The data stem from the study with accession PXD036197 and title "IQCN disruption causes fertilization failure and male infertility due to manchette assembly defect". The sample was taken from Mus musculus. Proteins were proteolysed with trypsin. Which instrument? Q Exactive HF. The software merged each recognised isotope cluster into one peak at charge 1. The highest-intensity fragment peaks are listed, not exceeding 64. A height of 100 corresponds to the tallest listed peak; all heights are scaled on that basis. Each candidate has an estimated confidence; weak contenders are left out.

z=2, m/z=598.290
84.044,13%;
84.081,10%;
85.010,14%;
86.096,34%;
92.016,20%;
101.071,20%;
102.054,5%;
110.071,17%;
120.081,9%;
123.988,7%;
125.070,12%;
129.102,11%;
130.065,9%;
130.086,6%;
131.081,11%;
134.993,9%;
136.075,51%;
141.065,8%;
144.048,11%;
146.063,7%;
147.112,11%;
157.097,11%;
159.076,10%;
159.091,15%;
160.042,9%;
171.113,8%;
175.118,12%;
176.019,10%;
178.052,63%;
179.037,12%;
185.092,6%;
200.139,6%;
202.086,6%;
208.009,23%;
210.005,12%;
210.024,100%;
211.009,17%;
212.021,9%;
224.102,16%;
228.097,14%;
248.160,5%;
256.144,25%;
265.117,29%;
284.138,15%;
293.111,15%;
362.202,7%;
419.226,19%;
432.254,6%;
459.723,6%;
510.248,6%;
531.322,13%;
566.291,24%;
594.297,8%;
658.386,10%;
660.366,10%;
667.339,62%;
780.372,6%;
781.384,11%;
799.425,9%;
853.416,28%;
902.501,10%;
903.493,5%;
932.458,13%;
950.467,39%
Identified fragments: {"y1 +K": 147.112, "y2 +T": 248.160, "y4 +GG": 362.202, "y5 +G": 419.226, "y6 +F": 566.291, "y7 +T": 667.339, "y8 +W": 853.416, "y9 +P": 950.467, "b2 +AS": 159.076, "y1-H2O": 129.102, "y1-NH3": 130.086, "y9-H2O": 932.458, "y10-H2O++": 510.248, "b2-H2O": 141.065, "b3-H2O": 228.097, "a2": 131.081, "Imm-K-NH3": 84.081, "Imm-F": 120.081, "Imm-W": 159.091}
ID: ASSPWTFGGGTK
ID confidence: 0.99
Molecular formula: C54H78N14O17; Calculated mass: 1194.5669 Da; Cleavages seen: 9 of 11; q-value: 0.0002; From protein: Immunoglobulin kappa chain variable 9-120 (Igkv9-120, P01639); Location: 114-125; Species: Mus musculus; Neutral mass: 1194.565 Da; Residues whose order the peaks leave open: A1-S2